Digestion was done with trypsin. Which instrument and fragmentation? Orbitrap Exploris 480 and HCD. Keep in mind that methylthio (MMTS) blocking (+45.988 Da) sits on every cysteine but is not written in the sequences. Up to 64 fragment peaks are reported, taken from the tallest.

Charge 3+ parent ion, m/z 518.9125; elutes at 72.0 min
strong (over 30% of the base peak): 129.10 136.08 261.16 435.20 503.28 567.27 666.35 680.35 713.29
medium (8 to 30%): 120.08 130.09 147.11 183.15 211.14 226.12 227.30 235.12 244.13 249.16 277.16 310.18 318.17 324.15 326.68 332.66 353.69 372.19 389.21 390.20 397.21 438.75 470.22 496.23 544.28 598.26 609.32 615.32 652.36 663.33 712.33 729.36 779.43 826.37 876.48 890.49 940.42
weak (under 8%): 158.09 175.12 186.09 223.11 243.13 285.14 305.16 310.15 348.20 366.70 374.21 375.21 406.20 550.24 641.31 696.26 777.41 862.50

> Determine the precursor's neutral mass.
1553.716 Da, calculated as (m/z − 1.00728) × 3.

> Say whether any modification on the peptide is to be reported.
No, nothing to report.

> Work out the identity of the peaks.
{"147.11": "y1+ +K", "310.18": "y2+ +Y", "397.21": "y3+ +S", "544.28": "y4+ +F", "615.32": "y5+ +A", "729.36": "y6+ +N", "435.20": "b3+ +RYD", "598.26": "b4+ +Y", "713.29": "b5+ +D", "826.37": "b6+ +L", "940.42": "b7+ +N", "129.10": "y1-H2O+", "130.09": "y1-NH3+", "712.33": "y6-NH3+", "696.26": "b5-NH3+", "120.08": "F immonium", "136.08": "Y immonium"}

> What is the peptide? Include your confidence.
{"RYDYDLNAFSYK": "99%"}